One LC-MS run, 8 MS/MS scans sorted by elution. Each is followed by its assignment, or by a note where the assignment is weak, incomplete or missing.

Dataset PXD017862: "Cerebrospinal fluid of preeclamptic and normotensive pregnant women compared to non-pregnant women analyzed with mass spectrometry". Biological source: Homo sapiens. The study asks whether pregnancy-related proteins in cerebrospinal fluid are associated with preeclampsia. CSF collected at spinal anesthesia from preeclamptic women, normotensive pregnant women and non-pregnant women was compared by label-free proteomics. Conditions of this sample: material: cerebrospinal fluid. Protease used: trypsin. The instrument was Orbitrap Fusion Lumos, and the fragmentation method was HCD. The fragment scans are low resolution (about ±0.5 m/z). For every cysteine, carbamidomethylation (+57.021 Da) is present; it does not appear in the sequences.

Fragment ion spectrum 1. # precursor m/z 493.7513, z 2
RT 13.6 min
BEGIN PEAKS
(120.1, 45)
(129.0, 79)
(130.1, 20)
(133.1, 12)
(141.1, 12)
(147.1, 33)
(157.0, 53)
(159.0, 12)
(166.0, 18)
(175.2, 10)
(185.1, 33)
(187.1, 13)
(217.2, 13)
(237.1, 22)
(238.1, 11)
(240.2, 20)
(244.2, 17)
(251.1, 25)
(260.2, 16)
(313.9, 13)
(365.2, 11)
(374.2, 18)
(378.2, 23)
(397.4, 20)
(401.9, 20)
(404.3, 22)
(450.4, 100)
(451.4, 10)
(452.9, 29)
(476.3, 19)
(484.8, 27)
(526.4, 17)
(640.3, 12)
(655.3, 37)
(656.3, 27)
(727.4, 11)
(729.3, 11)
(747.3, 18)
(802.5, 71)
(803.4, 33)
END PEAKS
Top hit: SPFEQ(+0.98)HIK (confident, 99%)
Modifications: deamidation on Q5
Fragment ions: 120.1 -> F immonium, 129.0 -> y1-H2O, 147.1 -> y1, 157.0 -> a2, 185.1 -> b2, 260.2 -> y2, 397.4 -> y3, 401.9 -> y6²⁺, 450.4 -> y7²⁺, 484.8 -> p-H2O²⁺, 526.4 -> y4, 655.3 -> y5, 727.4 -> b6, 802.5 -> y6, 803.4 -> y6 M+1

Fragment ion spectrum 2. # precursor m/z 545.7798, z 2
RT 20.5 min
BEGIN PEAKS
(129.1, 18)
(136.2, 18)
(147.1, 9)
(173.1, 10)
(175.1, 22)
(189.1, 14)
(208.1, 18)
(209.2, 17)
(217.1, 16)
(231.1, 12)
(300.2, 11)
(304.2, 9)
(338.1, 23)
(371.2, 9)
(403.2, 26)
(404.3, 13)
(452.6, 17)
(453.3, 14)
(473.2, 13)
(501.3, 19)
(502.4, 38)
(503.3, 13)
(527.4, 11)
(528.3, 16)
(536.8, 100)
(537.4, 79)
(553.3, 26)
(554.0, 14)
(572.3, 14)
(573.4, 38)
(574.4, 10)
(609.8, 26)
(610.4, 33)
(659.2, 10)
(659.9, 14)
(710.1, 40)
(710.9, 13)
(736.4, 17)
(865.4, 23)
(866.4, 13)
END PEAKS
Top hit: QPEYAVVQ(+0.98)R (confident, 99%)
Modifications: deamidation on Q8
Fragment ions: 136.2 -> Y immonium, 175.1 -> y1, 208.1 -> b2-H2O, 304.2 -> y2, 338.1 -> b3-NH3, 403.2 -> y3, 501.3 -> b4-NH3, 502.4 -> y4, 503.3 -> y4 M+1, 536.8 -> p-H2O²⁺, 572.3 -> b5-NH3, 573.4 -> y5, 574.4 -> y5 M+1, 736.4 -> y6, 865.4 -> y7, 866.4 -> y7 M+1

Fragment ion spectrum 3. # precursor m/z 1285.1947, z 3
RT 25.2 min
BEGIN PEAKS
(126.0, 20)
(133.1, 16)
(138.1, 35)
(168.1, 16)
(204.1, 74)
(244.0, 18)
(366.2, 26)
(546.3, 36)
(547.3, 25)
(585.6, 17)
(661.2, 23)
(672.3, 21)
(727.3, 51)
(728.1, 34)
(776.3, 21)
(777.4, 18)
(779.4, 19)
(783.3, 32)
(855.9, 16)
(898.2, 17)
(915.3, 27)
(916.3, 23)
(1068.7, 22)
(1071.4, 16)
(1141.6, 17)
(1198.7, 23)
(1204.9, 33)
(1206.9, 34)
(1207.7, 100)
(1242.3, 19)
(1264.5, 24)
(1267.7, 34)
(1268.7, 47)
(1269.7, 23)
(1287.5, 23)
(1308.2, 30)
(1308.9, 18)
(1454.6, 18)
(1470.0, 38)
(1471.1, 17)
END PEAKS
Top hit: DQGNQEQDPNISN(+0.98)GEEEEEKEPGEVGTHN(+0.98)DNQER (likely, 70%) / DQGNQEQDPNISN(+0.98)GEEEEEKEPGEVGTHNDNQ(+0.98)ER (unlikely, 5%)
Fragment ions for the leading candidate: 244.0 -> b2, 546.3 -> y4, 661.2 -> y5, 672.3 -> b6, 727.3 -> y13²⁺, 776.3 -> y6, 783.3 -> b7-NH3, 855.9 -> y15²⁺, 898.2 -> b8-NH3, 915.3 -> b8, 1071.4 -> y9, 1206.9 -> y21²⁺, 1264.5 -> y22²⁺, 1308.2 -> y23²⁺, 1470.0 -> y26²⁺

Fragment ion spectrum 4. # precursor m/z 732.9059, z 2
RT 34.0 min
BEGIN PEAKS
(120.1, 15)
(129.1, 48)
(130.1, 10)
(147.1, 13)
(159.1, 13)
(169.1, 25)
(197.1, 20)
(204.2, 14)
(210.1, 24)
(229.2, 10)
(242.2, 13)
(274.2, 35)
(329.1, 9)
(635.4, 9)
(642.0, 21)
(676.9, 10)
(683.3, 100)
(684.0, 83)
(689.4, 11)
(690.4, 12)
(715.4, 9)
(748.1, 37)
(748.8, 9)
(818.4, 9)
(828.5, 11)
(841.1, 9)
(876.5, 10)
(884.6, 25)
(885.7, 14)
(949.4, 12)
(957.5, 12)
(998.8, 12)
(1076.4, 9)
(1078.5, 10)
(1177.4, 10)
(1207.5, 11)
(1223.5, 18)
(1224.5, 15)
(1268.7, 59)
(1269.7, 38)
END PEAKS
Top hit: VPPTLEVTQ(+0.98)QPVR (unlikely, 20%) / VPPTLEVTQQ(+0.98)PVR (unlikely, 15%)
Fragment ions for the leading candidate: 169.1 -> a2, 197.1 -> b2, 274.2 -> y2, 683.3 -> y12²⁺, 828.5 -> y7, 949.4 -> b9-NH3, 957.5 -> y8, 1268.7 -> y11, 1269.7 -> y11 M+1

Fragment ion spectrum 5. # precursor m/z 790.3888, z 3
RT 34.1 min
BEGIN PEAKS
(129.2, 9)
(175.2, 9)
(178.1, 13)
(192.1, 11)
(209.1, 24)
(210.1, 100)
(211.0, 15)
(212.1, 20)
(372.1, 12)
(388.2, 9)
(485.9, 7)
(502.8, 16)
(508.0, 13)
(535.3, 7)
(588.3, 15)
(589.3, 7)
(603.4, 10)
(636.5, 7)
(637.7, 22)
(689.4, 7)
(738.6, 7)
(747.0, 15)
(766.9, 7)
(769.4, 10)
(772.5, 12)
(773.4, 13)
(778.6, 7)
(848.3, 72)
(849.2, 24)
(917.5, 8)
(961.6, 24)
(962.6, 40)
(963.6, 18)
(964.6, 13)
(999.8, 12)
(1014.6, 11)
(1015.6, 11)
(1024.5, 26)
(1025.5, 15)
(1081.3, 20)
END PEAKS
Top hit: AHYGGFTVQNEANKYQISVN(+0.98)K (unlikely, 35%) / AHYGGFTVQNEANKYQ(+0.98)ISVNK (unlikely, 30%) / AHYGGFTVQ(+0.98)NEANKYQISVNK (unlikely, 5%) / AHYGGFTVQN(+0.98)EANKYQISVNK (unlikely, 5%)
Fragment ions for the leading candidate: 129.2 -> y1-H2O, 209.1 -> b2, 372.1 -> b3, 689.4 -> y6, 766.9 -> y20³⁺, 961.6 -> b9 or b17²⁺, 999.8 -> y18²⁺, 1081.3 -> y19²⁺

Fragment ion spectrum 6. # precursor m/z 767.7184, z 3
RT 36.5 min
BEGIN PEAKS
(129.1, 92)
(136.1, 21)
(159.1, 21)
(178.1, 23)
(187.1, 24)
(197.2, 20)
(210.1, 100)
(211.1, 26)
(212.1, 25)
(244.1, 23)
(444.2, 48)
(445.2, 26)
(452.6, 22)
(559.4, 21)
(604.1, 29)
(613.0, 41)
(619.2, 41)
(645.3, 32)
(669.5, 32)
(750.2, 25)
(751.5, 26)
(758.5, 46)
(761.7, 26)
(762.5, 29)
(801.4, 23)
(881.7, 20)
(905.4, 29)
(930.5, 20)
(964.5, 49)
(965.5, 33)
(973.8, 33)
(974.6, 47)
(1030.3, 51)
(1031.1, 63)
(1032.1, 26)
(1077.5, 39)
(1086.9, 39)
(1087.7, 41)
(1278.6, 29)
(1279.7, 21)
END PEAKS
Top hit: KLISVDTEHSNIYLQ(+0.98)N(+0.98)GPDR (probable, 95%)
Modifications: deamidation on Q15 and deamidation on N16
Fragment ions: 136.1 -> Y immonium, 178.1 -> b3²⁺, 444.2 -> y4, 559.4 -> y5, 604.1 -> b11-H2O²⁺, 613.0 -> b11²⁺, 669.5 -> b12²⁺, 801.4 -> y7, 930.5 -> y16²⁺, 964.5 -> y8, 965.5 -> y8 M+1, 973.8 -> y17²⁺, 1030.3 -> y18²⁺, 1077.5 -> y9, 1086.9 -> y19²⁺, 1278.6 -> y11, 1279.7 -> y11 M+1

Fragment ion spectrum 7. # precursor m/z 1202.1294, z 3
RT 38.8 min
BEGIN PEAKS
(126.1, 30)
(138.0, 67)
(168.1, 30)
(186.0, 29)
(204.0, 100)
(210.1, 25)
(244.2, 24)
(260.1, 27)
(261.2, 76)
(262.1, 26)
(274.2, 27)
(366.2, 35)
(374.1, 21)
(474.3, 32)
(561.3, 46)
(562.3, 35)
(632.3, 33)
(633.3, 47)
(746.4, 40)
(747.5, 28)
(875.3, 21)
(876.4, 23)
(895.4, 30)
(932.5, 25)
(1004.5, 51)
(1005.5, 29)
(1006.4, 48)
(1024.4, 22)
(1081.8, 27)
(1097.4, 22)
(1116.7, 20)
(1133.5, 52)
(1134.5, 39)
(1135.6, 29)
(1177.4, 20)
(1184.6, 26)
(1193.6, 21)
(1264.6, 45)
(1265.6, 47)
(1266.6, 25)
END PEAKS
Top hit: MQEDEFDQ(+0.98)GNQEQ(+0.98)EDNSNAEMEEENASNVNK (unlikely, 10%) / MQEDEFDQ(+0.98)GNQ(+0.98)EQEDNSNAEMEEENASNVNK (unlikely, 10%) / MQEDEFDQ(+0.98)GNQEQEDN(+0.98)SNAEMEEENASNVNK (unlikely, 10%) / MQEDEFDQ(+0.98)GNQEQEDNSN(+0.98)AEMEEENASNVNK (unlikely, 10%)
Fragment ions for the leading candidate: 260.1 -> b2, 261.2 -> y2, 474.3 -> y4, 561.3 -> y5, 632.3 -> y6, 633.3 -> b5, 746.4 -> y7, 875.3 -> y8, 895.4 -> b7, 1004.5 -> y9, 1005.5 -> y9 M+1, 1006.4 -> b8-H2O, 1024.4 -> b8, 1097.4 -> b19-H2O²⁺, 1133.5 -> y10, 1134.5 -> y10 M+1, 1177.4 -> b10-H2O, 1264.6 -> y11

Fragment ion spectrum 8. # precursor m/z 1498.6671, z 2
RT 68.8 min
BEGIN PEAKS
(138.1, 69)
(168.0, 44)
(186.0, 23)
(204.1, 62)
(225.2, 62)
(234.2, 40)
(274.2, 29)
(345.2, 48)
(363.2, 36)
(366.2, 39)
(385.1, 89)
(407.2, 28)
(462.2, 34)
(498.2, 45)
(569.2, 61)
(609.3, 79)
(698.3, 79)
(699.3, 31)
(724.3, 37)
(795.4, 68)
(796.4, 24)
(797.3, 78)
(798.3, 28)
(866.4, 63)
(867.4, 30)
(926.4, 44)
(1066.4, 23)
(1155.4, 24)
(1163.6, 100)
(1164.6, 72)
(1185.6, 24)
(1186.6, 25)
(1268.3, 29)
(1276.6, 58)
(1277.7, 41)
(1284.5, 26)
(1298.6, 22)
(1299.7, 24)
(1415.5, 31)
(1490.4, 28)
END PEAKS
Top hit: unidentified